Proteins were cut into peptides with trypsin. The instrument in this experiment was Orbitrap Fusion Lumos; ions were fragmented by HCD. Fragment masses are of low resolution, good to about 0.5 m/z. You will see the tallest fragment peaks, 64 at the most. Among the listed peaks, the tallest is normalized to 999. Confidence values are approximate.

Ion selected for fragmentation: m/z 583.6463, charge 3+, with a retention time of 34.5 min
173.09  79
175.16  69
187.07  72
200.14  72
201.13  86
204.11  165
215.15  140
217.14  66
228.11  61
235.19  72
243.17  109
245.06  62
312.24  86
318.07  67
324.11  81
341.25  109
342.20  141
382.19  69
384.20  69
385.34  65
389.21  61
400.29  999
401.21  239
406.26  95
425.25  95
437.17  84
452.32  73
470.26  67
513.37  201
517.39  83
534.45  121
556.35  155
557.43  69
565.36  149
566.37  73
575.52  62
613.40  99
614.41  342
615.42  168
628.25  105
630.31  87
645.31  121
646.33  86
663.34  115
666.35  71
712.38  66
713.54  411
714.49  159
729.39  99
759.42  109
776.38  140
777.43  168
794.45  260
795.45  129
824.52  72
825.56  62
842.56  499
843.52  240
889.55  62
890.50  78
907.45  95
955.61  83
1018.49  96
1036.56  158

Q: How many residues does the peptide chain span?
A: The peptide has 15 residues.

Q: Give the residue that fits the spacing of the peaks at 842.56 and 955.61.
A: Gap 113.05: leucine or isoleucine (L/I), residue mass 113.08.

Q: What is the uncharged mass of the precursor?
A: 1747.917 Da, where the mass equals 3 times (m/z − 1.00728).

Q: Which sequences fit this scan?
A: EKNYQMLEVTIPVGK
Reliability: near certain

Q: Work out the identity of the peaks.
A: 400.29 -> y4 | 842.56 -> y8 | 713.54 -> y7 | 614.41 -> y6 | 794.45 -> b6 | 843.52 -> y8 iso1 | 401.21 -> y4 iso1 | 513.37 -> y5 | 615.42 -> y6 iso1 | 777.43 -> b6-NH3 | 204.11 -> y2 | 714.49 -> y7 iso1 | 1036.56 -> b8 | 776.38 -> b6-H2O | 795.45 -> b6 iso1 | 645.31 -> b5-H2O | 663.34 -> b5 | 1018.49 -> b8-H2O | 907.45 -> b7 | 955.61 -> y9 | 890.50 -> b7-NH3 | 824.52 -> y8-H2O | 666.35 -> b11-H2O^2+ | 382.19 -> y4-H2O

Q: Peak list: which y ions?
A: y2, y4, y5, y6, y7, y8 and y9.

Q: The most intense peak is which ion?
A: m/z 400.29: y4, the last 4 residues (PVGK), charge 1+.

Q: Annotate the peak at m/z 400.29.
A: m/z 400.29, ion y4, the last 4 residues (PVGK), charge 1+.